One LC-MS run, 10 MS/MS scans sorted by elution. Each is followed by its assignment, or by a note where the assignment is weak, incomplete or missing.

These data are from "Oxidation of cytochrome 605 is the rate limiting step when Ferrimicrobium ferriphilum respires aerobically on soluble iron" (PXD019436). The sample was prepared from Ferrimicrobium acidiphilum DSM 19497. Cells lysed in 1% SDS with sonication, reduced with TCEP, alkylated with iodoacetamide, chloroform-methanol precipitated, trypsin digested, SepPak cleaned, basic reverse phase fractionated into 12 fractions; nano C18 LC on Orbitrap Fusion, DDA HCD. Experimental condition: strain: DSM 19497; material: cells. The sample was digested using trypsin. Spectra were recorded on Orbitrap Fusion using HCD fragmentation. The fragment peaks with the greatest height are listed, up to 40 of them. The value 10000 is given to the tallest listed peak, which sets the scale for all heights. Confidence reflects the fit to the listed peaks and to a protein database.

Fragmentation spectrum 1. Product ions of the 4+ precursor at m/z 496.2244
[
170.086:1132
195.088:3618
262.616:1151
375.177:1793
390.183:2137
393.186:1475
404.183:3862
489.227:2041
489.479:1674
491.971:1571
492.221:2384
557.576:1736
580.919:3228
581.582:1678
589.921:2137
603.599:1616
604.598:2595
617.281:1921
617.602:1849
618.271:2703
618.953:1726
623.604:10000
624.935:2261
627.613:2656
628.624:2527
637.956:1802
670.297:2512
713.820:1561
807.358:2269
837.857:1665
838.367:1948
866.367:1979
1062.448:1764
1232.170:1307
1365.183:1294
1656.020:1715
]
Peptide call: no reliable match
Measured neutral mass: 1980.868 Da

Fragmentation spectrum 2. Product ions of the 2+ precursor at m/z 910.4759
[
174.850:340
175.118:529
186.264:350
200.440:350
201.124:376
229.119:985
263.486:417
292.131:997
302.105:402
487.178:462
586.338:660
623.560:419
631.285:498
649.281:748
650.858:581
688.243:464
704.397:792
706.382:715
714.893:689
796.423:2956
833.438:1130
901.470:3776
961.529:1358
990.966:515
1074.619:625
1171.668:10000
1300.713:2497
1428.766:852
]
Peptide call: none found
Measured neutral mass: 1818.937 Da

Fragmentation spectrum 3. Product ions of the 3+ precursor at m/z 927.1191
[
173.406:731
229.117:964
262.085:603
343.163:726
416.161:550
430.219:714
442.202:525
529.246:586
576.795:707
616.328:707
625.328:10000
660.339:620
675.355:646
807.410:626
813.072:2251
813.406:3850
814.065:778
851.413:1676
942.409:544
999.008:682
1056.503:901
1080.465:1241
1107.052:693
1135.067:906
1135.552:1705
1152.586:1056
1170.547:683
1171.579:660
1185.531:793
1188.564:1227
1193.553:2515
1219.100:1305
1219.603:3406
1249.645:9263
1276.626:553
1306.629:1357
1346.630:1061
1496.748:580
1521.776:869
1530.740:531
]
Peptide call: none found
Measured neutral mass: 2778.335 Da

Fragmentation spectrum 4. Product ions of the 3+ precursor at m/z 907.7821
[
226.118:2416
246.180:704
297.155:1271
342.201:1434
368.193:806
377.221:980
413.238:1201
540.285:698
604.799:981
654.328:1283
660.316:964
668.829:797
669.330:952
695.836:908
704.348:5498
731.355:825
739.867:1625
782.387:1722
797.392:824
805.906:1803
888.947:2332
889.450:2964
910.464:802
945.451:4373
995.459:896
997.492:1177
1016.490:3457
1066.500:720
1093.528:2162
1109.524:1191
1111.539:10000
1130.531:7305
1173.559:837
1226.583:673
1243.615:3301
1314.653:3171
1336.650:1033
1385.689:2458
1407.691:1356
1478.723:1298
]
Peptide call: none found
Measured neutral mass: 2720.324 Da

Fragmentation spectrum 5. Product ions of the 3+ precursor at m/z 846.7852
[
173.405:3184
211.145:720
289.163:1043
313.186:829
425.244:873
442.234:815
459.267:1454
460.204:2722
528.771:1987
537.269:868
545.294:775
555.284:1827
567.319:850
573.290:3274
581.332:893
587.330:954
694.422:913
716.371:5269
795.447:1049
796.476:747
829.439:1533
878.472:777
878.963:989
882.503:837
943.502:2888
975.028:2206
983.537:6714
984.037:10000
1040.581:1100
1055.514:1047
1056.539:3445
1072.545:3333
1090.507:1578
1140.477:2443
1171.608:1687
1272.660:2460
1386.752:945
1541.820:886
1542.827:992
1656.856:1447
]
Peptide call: no peptide assigned
Measured neutral mass: 2537.334 Da

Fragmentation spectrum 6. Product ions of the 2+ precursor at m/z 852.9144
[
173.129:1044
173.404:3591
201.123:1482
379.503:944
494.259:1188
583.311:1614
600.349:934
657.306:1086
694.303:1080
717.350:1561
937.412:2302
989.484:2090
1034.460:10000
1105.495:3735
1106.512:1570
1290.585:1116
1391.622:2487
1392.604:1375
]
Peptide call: unassigned
Measured neutral mass: 1703.814 Da

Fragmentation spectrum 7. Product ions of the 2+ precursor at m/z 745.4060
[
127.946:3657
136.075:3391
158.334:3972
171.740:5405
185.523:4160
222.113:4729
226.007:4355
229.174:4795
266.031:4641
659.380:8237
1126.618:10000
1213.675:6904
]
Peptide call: YLSPLEVVIWDR [55%]; or none of these [45%]
Measured neutral mass: 1488.797 Da
Peak assignments:
* 136.08 = immonium Y
* 1126.62 = y9+
* 1213.68 = y10+

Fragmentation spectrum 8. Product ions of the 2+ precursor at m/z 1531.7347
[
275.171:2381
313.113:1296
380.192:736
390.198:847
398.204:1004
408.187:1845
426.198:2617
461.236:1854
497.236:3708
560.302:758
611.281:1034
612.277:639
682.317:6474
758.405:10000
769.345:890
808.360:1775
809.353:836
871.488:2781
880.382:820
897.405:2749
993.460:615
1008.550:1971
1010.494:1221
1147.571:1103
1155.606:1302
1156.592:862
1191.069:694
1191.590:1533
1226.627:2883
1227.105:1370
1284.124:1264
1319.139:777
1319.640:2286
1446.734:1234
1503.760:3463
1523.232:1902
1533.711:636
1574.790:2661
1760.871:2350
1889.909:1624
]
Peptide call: not identified
Measured neutral mass: 3061.455 Da

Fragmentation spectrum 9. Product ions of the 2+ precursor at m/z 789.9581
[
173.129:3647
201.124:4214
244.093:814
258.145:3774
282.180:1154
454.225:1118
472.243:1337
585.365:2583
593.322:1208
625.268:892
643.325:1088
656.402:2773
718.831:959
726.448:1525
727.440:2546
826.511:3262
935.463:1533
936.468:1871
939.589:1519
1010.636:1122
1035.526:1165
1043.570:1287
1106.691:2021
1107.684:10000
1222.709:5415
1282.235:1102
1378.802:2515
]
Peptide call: no reliable match
Measured neutral mass: 1577.902 Da

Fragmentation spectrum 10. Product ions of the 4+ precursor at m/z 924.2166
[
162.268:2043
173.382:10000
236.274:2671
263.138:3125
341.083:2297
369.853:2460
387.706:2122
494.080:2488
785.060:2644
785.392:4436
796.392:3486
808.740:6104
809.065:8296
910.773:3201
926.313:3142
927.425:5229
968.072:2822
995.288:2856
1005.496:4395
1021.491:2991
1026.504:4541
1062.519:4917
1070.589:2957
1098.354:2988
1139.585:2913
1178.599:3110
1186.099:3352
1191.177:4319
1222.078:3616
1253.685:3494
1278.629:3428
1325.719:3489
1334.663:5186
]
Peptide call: AHDGSPWPPAGTHLDTLQAGIFTAILVMSSVTM[+15.9949]QK [60%]; or none of these [40%]
Measured neutral mass: 3692.837 Da
Peak assignments:
* 796.39 = y7+
* 927.43 = y8+
* 1005.50 = b20++
* 1026.50 = y9+
* 1139.59 = y10+
* 1186.10 = b23++
* 1334.66 = b26++